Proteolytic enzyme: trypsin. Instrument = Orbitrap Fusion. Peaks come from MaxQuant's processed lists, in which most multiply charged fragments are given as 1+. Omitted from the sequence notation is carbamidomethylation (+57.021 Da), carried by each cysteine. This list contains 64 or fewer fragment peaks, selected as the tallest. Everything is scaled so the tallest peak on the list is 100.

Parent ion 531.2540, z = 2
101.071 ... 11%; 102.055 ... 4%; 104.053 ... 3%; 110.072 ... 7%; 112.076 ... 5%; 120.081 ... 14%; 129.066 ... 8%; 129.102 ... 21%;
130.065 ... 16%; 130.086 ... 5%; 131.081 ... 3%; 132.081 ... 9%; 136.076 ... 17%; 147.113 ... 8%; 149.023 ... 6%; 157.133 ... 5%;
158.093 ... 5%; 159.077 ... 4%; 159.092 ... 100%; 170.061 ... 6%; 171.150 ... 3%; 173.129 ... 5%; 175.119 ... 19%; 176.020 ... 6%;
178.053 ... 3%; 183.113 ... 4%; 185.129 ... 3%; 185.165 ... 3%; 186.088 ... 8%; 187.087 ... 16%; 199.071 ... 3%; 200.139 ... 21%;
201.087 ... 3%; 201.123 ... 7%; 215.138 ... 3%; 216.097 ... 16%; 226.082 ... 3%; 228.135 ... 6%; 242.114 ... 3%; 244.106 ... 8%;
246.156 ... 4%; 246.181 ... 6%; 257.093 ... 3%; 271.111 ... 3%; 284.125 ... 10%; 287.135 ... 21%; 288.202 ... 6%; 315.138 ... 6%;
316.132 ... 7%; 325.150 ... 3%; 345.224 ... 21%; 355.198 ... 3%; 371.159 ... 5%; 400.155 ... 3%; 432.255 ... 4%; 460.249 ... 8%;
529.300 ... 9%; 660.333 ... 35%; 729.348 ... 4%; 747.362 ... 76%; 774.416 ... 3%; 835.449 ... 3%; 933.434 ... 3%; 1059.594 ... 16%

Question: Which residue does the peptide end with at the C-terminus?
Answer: Arginine, R.

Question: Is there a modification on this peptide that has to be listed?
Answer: The answer is no.

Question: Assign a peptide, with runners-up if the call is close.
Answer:
  AGWSEADVAR | 99%

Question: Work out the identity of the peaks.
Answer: 175.12 [y1+ +R]; 246.16 [y2+ +A]; 345.22 [y3+ +V]; 460.25 [y4+ +D]; 660.33 [y6+ +EA]; 747.36 [y7+ +S]; 933.43 [y8+ +W]; 129.07 [b2+ +AG]; 158.09 [y1-NH3+]; 729.35 [y7-H2O+]; 101.07 [a2+]; 201.09 [internal EA]; 244.11 [internal GW]; 102.06 [E immonium]; 159.09 [W immonium]

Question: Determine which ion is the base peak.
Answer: You are looking at W immonium at m/z 159.092, which corresponds to the immonium ion of tryptophan.

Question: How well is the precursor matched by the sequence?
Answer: The m/z should be 531.2542 in theory, so the error is -0.3 ppm.